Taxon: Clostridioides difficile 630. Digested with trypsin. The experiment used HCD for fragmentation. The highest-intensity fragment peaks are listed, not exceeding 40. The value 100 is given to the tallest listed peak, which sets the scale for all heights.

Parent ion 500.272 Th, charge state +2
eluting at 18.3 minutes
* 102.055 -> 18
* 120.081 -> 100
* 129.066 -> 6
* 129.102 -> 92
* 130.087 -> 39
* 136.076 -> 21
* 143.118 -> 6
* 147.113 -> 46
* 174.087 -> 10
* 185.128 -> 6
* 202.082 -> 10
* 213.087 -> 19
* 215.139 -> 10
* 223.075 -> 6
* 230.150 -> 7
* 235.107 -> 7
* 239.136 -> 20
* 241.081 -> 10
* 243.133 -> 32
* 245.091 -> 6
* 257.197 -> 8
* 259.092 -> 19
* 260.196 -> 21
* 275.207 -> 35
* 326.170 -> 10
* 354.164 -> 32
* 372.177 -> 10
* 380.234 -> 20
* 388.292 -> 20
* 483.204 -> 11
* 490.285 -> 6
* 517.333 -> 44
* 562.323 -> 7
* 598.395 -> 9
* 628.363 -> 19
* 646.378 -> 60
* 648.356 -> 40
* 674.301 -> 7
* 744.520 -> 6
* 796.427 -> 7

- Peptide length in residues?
  The peptide has 8 residues.

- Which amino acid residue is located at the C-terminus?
  It is lysine (K).

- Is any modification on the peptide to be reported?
  Yes, record cyclisation to pyroglutamate on the N-terminus.

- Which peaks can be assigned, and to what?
  y1 = 147.11; y2 = 275.21; y3 = 388.29; y4 = 517.33; y5 = 646.38; y6++ = 380.23; b2 = 241.08; b3 = 354.16; b4 = 483.20; y1-H2O = 129.10; y1-NH3 = 130.09; y2-H2O = 257.20; y5-H2O = 628.36; a2 = 213.09; a3 = 326.17; EL-CO internal = 215.14; EL internal = 243.13; EE internal = 259.09; ELE internal = 372.18; E immonium = 102.06

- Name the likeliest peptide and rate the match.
  (-17.03)-QELEEIKK
Confidence: 0.99
Runners-up: none in contention

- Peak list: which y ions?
  y1, y2, y3, y4, y5 and y6.